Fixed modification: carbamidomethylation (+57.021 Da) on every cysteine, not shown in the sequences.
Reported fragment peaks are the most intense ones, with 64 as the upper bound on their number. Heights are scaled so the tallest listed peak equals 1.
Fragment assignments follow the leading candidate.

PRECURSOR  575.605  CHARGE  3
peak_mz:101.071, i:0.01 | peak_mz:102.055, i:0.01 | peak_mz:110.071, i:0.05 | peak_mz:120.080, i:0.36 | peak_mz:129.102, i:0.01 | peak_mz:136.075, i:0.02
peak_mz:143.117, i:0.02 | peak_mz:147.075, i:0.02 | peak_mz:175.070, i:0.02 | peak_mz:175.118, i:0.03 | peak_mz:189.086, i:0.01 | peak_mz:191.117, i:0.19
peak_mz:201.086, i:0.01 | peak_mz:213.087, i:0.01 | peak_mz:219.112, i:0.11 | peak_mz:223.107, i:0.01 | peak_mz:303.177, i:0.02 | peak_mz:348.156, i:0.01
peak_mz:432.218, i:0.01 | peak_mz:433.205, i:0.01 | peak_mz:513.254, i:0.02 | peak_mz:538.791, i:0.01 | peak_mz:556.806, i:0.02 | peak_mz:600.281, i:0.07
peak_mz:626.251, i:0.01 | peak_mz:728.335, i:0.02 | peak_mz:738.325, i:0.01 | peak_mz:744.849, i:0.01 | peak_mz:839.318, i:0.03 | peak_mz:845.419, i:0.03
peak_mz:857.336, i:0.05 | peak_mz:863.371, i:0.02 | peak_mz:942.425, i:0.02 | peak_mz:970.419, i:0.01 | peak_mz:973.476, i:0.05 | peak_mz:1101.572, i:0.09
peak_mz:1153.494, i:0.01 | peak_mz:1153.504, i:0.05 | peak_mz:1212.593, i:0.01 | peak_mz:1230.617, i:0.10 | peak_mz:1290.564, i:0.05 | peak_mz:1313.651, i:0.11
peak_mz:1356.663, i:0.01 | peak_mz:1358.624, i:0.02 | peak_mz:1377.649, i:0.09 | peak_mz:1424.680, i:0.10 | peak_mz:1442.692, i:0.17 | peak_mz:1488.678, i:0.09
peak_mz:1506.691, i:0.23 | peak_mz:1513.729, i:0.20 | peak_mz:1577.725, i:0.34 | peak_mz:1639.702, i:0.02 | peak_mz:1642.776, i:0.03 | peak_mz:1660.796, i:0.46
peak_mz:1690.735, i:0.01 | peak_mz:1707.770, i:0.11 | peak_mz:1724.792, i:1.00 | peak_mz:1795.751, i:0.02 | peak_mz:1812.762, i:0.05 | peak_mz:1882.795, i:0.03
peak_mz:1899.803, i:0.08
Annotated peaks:
| m/z | ion |
|---|---|
| 175.118 | y1 |
| 303.177 | y2 |
| 432.218 | y3 |
| 845.419 | y6 |
| 973.476 | y7 |
| 1101.572 | y8 |
| 1230.617 | y9 |
| 1377.649 | y10 |
| 1506.691 | y11 |
| 1577.725 | y12 |
| 219.112 | b2 |
| 348.156 | b3 |
| 1212.593 | y9-H2O |
| 1313.651 | y10-CH4SO |
| 1442.692 | y11-CH4SO |
| 1488.678 | y11-H2O |
| 744.849 | y11-H2O^2 |
| 1513.729 | y12-CH4SO |
| 1358.624 | b11-CH4SO |
| 191.117 | a2 |
| 1724.792 | prec |
| 101.071 | imm Q |
| 102.055 | imm E |
| 120.080 | imm F |
Peptide matches:
1. FAEM[+15.9949]EKQRQEEQR [0.99]
PTMs: oxidation on M4; Molecular formula: C70H113N23O26S; Monoisotopic mass: 1723.7948 Da; Backbone bonds with an ion: 10 of 12; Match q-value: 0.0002; Organism: Homo sapiens; Observed mass: 1723.793 Da; Residues whose order the peaks leave open: R8-E10

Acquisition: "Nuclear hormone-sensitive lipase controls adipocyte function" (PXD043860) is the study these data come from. Taxon: Homo sapiens. Protease for the digest: trypsin. The peptides were measured on Q Exactive. Note that fragments of known charge are reported as if singly charged.